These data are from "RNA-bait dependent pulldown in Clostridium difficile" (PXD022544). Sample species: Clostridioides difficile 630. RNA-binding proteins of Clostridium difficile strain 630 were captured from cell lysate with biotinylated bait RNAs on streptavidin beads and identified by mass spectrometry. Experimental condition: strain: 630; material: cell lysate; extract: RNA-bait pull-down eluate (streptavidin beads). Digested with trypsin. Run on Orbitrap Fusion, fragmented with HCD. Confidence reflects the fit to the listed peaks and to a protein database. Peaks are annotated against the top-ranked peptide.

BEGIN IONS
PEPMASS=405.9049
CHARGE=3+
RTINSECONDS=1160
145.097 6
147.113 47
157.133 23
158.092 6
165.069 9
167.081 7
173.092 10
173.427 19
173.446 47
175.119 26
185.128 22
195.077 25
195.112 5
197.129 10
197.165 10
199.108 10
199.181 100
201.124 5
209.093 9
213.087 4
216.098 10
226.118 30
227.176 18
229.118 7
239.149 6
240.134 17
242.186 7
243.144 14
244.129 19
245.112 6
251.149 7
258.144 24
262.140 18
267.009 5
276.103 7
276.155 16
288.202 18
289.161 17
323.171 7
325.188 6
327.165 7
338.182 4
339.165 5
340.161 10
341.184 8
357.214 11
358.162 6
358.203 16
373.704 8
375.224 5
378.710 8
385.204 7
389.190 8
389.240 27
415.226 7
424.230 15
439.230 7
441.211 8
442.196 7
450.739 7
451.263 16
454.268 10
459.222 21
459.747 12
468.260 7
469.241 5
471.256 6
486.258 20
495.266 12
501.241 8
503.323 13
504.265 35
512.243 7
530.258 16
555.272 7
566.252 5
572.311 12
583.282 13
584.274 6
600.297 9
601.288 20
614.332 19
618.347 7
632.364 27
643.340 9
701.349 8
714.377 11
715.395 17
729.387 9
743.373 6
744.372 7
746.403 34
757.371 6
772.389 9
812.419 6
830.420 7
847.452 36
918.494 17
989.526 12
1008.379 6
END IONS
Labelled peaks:
a2	199.181
y1	147.113
y7	847.452
y4	504.265
y6	746.403
int(AAT-18)	226.118
y5	632.364
y3	389.240
y2-18	258.144
int(TNKD)	459.222
y4-18	486.258
int(AAT)	244.129
b2	227.176
y8	918.494
y2	276.155
y7(2+)	424.230
y9(2+)	495.266
y8(2+)	459.747
y9	989.526
int(KDL)	357.214
y6(2+)	373.704
y7-17	830.420
y7-18(2+)	415.226
y8-18(2+)	450.739
int(NKDL)	471.256
int(DLE)	358.162
Rank 1: IIAATNKDLEK
P(correct): 85%
Alternatives: ILAATNKDLEK [15%]
Mass alone cannot separate the I and L versions.
PTMs: none | Formula: C53H94N14O18 | Calculated mass: 1214.6871 Da | Bond coverage: 9 of 10 | Precursor neutral mass: 1214.693 Da | Order not fixed by the main ion series: none